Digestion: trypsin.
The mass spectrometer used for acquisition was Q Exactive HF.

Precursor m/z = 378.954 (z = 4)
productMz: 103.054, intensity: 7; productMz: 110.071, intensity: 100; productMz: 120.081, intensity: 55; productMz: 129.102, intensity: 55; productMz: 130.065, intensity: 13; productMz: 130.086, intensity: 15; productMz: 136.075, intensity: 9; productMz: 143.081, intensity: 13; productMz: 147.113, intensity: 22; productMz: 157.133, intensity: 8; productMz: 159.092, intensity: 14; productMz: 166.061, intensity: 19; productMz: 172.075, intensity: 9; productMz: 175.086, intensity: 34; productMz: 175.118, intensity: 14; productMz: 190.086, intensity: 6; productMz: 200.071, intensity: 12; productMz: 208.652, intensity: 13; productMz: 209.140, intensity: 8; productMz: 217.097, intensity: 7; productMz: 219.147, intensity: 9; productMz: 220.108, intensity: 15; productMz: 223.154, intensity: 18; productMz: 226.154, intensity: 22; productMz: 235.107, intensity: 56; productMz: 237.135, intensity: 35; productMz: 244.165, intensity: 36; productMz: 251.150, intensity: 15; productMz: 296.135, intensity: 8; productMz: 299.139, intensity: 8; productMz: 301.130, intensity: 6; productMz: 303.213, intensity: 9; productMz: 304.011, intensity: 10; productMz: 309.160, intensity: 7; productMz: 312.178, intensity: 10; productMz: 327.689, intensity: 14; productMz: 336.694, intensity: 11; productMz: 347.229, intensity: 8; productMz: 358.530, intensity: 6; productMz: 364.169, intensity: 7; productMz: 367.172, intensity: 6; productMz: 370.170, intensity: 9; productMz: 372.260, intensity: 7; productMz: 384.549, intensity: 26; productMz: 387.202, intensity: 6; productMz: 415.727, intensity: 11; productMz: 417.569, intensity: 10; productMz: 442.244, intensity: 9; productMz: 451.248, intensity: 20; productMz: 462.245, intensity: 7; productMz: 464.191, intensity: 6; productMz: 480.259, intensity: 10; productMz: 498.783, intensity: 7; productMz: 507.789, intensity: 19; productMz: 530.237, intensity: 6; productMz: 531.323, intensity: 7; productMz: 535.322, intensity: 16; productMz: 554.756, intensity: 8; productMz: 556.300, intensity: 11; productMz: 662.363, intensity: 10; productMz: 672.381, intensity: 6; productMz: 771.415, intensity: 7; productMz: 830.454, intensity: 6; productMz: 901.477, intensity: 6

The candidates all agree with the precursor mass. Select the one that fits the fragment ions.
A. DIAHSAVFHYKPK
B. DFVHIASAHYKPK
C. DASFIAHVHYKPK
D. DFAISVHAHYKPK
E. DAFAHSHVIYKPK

B: DFVHIASAHYKPK. Looking at matched b and y ions, we get 6 for A, 13 for B, 6 for C, 7 for D and 4 for E.

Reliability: 0.99
Interpreted peaks: imm(H) 110.071, imm(F) 120.081, y1-H2O 129.102, y1-NH3 130.086, imm(Y) 136.075, y1 147.113, int(VH-CO) 209.140, int(HI-CO) 223.154, y2-H2O 226.154, a2 235.107, int(VH) 237.135, y2 244.165, int(HI) 251.150, int(SAH) 296.135, int(HY) 301.130, y5^2 336.694, int(ASAH) 367.172, y3 372.260, y10^3 384.549, y7^2 415.727, y11^3 417.569, y8-H2O^2 442.244, y8^2 451.248, y9-H2O^2 498.783, y9^2 507.789, y4 535.322, y5 672.381, y7 830.454, y8 901.477